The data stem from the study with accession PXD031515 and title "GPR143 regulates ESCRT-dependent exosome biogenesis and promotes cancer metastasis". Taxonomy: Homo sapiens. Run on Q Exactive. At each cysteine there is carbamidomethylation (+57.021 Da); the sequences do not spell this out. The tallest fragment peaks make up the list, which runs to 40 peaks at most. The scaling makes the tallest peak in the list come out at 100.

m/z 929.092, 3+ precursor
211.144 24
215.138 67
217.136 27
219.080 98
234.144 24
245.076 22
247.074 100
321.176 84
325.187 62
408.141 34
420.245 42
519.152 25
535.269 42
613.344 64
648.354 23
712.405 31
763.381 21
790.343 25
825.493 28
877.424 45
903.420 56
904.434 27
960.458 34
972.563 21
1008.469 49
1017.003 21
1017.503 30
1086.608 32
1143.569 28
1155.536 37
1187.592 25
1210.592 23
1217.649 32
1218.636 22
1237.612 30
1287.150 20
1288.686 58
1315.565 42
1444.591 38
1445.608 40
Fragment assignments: 215.14 (internal IT); 219.08 (a2); 245.08 (internal DE); 247.07 (b2); 408.14 (internal DEY); 519.15 (internal NCED); 613.34 (y5); 712.41 (y6); 825.49 (y7); 960.46 (y16^2+); 972.56 (y8); 1017.00 (y17^2+); 1017.50 (y17^2+ M+1); 1086.61 (y9); 1217.65 (y10); 1218.64 (y10 M+1); 1288.69 (y11)
Top hit: DMVDEYINCEDIAMNFLVSHITR
Estimated probability: 99%
Not ruled out: n/a
Mods: only the fixed ones
Formula: C119H185N31O40S3
Backbone bonds with an ion: 10 of 22
Source protein: Exostosin-like 3 (EXTL3, O43909)
Species: Homo sapiens
Measured neutral mass: 2784.254 Da